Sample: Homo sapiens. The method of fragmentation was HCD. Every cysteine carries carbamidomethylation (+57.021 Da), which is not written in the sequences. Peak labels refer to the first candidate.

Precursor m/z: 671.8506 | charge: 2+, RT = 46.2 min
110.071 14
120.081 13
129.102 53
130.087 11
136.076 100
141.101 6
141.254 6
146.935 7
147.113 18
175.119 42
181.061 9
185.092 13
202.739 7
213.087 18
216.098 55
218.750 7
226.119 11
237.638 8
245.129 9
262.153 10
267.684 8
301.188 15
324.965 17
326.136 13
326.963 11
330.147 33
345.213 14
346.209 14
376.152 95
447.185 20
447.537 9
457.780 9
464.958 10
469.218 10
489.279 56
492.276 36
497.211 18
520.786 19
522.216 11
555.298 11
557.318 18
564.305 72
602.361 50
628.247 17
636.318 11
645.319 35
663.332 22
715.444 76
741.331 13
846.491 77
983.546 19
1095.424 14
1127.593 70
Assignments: y7 = 846.491, y6 = 715.444, y10²⁺ = 564.305, y10 = 1127.593, y4 = 489.279, b2 = 216.098, y5 = 602.361, y1 = 175.119, y8²⁺ = 492.276, prec-NH3²⁺ = 663.332, y9²⁺ = 520.786, y8 = 983.546, b5 = 497.211, b6 = 628.247, Imm-H = 110.071, b7 = 741.331, y10-H2O²⁺ = 555.298, y2 = 262.153, a5 = 469.218, y2-NH3 = 245.129
First choice: SQSGHMLLNLSR
ID confidence: 99%
PTMs: none
Molecular formula: C55H95N19O18S
Theoretical neutral mass: 1341.6823 Da
Cleavages seen: 9 of 11
Order not fixed by the main ion series: S1-Q2, N9-L10